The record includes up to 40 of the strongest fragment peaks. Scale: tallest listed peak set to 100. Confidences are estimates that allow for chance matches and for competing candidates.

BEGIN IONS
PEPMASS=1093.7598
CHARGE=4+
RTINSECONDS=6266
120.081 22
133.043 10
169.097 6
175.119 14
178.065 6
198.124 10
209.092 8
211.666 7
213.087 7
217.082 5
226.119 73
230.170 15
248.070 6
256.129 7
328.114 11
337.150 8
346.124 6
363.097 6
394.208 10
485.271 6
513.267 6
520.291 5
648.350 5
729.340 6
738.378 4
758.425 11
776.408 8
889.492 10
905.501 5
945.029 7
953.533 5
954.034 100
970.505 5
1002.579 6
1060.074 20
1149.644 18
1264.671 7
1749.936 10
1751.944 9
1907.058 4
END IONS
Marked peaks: 175.119 = y1 +R, 520.291 = y4 +TML, 648.350 = y5 +Q, 776.408 = y6 +Q, 889.492 = y7 +L, 1002.579 = y8 +L, 1149.644 = y9 +F, 1264.671 = y10 +D, 905.501 = y13++ +STK(+229.16), 1907.058 = y14 +P, 954.034 = y14++, 1060.074 = y16++ +PD, 945.029 = y14-H2O++, 169.097 = internal-PA, 198.124 = internal-PQ-CO, 213.087 = internal-DP, 217.082 = internal-TD, 226.119 = internal-PQ, 248.070 = internal-SC(+57.02), 256.129 = internal-PAS, 328.114 = internal-DPD, 346.124 = internal-TDE, 363.097 = internal-C(+57.02)SD, 394.208 = internal-PQPA, 513.267 = internal-PASSGL, 758.425 = internal-PSTK(+229.16)D, 120.081 = Imm-F, 133.043 = Imm-C(cam), 230.170 = cleaved tag
Interpretation: (+42.01)-AEPQPASSGLTDETAFSC(+57.02)C(+57.02)SDPDPSTK(+229.16)DFLLQQTMLR
Match confidence: high, 90%
Share of listed intensity explained: 85%
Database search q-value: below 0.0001
Protein: Lactoylglutathione lyase (Glo1, Q9CPU0)
Precursor neutral mass: 4371.010 Da
Residues whose order the peaks leave open: A1-D21, P22-D23, S25-K27, T34-L36

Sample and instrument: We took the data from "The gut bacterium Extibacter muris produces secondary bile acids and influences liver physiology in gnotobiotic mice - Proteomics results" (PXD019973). Sample from Mus musculus. Recorded for this sample: material: liver. Cleavage enzyme: trypsin. Spectra were acquired on Q Exactive HF.